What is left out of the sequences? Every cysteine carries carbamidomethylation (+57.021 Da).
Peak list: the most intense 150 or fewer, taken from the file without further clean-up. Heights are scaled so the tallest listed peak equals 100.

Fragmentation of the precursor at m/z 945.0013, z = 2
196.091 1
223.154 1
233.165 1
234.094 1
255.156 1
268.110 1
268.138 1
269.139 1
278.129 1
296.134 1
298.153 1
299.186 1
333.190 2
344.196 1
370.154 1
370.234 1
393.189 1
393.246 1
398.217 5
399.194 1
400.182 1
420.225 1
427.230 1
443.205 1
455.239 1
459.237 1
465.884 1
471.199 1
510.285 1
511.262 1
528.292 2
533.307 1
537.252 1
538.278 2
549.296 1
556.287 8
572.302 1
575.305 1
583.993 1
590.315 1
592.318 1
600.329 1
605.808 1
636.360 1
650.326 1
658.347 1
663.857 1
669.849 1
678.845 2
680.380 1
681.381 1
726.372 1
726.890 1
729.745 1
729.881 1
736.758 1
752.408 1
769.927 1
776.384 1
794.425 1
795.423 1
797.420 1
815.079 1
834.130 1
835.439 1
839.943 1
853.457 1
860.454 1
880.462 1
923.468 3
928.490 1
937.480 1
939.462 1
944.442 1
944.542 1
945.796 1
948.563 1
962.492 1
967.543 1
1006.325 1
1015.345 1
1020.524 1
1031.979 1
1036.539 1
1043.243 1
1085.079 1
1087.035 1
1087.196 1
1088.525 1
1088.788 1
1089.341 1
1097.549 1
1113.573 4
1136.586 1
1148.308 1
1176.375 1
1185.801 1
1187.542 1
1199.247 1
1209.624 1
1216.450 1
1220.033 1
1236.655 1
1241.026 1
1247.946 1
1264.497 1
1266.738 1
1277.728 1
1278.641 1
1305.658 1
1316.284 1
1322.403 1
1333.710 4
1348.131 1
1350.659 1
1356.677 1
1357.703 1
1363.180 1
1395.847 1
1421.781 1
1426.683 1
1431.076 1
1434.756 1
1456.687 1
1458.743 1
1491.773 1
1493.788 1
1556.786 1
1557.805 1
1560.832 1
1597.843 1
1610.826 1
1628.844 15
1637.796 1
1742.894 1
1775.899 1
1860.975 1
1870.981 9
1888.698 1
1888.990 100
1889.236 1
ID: LFHGTPVTIENFLSWK (99%)
Modifications: none
Chemical formula: C91H133N21O23
Monoisotopic mass: 1887.9883 Da
Error: -0.1 ppm
Matched intensity: 76%
Protein: RWD domain-containing protein 1 (Rwdd1, Q9CQK7)
Stretches of unproven order: none
Fragment matches: 1888.990 (prec), 1628.844 (y14), 556.287 (b5), 398.217 (b3), 1333.710 (y11), 923.468 (y7), 538.278 (b5-H2O), 333.190 (y2), 528.292 (a5), 678.845 (b12^2), 1610.826 (y14-H2O), 420.225 (y3), 1775.899 (y15), 455.239 (b4), 752.408 (b7), 533.307 (y4), 853.457 (b8), 1236.655 (y10), 794.425 (y6), 1556.786 (b14), 835.439 (b8-H2O), 1209.624 (b11), 443.205 (int FHGT), 296.134 (int HGT), 427.230 (b8^2), 669.849 (b12-H2O^2), 233.165 (a2), 1036.539 (y8), 1491.773 (y13), 393.189 (int HGTP), 1434.756 (y12), 726.890 (b13-NH3^2), 658.347 (y11-H2O^2), 680.380 (y5), 1742.894 (b15), 1356.677 (b12)

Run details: The sample was sourced from Mus musculus. Sample conditions: treatment: proximity-dependent biotinylation of Lima1 interactors; extract: anti-biotin antibody enrichment of biotinylated peptides. Digestion protease: trypsin. Mass spectrometer: timsTOF Pro. Peaks come from MaxQuant's processed lists, in which most multiply charged fragments are given as 1+.